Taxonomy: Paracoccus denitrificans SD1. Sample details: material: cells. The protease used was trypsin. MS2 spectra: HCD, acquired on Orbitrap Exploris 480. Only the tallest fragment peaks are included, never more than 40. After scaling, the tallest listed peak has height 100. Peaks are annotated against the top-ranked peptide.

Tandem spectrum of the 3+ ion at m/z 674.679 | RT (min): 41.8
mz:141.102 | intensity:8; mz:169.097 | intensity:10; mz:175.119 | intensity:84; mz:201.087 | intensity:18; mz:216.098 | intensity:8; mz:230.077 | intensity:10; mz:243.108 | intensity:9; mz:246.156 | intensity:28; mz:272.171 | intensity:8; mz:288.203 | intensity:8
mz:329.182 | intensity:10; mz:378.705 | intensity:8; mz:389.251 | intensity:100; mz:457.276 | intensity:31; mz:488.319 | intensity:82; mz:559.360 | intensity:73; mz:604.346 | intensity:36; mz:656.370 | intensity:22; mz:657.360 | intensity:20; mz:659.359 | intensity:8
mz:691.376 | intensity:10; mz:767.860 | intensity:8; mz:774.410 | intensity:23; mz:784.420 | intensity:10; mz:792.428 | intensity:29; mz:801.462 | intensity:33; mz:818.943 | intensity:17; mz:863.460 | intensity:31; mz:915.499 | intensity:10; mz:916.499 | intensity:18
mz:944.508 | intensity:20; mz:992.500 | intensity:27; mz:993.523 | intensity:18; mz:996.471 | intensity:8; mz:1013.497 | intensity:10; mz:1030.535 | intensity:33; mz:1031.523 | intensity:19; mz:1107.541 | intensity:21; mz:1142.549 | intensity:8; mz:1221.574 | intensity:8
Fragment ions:
y3 389.251
y1 175.119
y4 488.319
y5 559.360
b5 604.346
y7 801.462
y9 1030.535
b8 863.460
b4 457.276
b7 792.428
b9 992.500
b7-H2O 774.410
y6-NH3 656.370
b10 1107.541
int. AE 201.087
int. DN 230.077
int. SQI 329.182
b6 691.376
y9-NH3 1013.497
y8 915.499
y7-NH3 784.420
int. NQ 243.108
b14^2 767.860
int. SQ 216.098
y2 288.203
b11 1221.574
y10-NH3 1142.549
Leading candidate: KSQIFSTAEDNQNAVTIR, near certain, 99%
Mods: none
Share of listed intensity explained: 80%
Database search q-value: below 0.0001
Protein: Chaperone protein DnaK (dnaK, A1B4E9)
Protein positions: 418-435
Species: Paracoccus denitrificans
Observed mass: 2021.015 Da